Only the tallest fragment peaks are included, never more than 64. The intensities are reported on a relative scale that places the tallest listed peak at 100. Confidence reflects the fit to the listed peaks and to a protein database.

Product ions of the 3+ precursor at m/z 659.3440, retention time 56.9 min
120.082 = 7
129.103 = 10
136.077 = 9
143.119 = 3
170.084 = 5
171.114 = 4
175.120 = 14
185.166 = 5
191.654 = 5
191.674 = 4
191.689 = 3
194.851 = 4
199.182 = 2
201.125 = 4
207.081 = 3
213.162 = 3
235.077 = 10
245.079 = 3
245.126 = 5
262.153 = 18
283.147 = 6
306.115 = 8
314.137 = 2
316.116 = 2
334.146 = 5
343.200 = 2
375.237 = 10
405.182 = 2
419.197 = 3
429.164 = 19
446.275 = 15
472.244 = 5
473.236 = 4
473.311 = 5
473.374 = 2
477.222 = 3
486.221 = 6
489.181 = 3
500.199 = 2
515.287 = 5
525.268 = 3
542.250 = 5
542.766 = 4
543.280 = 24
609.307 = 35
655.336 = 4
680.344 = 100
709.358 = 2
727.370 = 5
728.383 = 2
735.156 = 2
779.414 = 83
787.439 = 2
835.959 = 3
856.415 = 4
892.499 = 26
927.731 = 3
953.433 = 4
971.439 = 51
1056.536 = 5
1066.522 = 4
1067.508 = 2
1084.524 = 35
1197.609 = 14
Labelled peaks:
  175.120 y1+ +R
  262.153 y2+ +S
  375.237 y3+ +L
  446.275 y4+ +A
  609.307 y5+ +M[+31.9898]
  680.344 y6+ +A
  779.414 y7+ +V
  892.499 y8+ +L
  343.200 b3+ +KVD
  472.244 b4+ +E
  543.280 b5+ +A
  727.370 b7+ +PS
  856.415 b8+ +E
  971.439 b9+ +D
  486.221 b9++
  1084.524 b10+ +L
  542.766 b10++
  1197.609 b11+ +L
  245.126 y2-NH3+
  525.268 b5-H2O+
  709.358 b7-H2O+
  953.433 b9-H2O+
  477.222 b9-H2O++
  1066.522 b10-H2O+
  515.287 a5+
  1056.536 a10+
  143.119 internal VA-CO
  171.114 internal VA
  185.166 internal LV-CO
  201.125 internal LS
  207.081 internal AM[+31.9898]-CO
  213.162 internal LV
  235.077 internal AM[+31.9898]
  245.079 internal DE
  306.115 internal AM[+31.9898]A
  314.137 internal PSE
  316.116 internal DEA
  334.146 internal VAM[+31.9898]
  405.182 internal VAM[+31.9898]A
  419.197 internal AM[+31.9898]AL
  429.164 internal PSED
  542.250 internal PSEDL
  655.336 internal PSEDLL
Likeliest peptide: KVDEAPSEDLLVAM[+31.9898]ALSR (90%)
Modified residues: dioxidation on M14; Matched intensity: 87%; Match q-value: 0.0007; Protein: Structure-specific endonuclease subunit SLX4 (SLX4, Q8IY92); Residues: 412-429; Organism: Homo sapiens; Measured neutral mass: 1975.010 Da

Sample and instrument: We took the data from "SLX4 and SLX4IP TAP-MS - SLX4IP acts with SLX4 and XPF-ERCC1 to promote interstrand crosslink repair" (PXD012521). Sample origin: Homo sapiens. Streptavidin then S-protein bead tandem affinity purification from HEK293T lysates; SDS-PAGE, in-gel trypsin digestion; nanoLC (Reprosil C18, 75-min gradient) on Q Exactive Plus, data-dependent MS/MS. Recorded for this sample: strain: HEK293T; material: cells; treatment: mitomycin C; dose: 100 ng/ml; time: 24 h; extract: tandem affinity purification (streptavidin and S-protein beads). Digestion enzyme: trypsin. These are HCD spectra.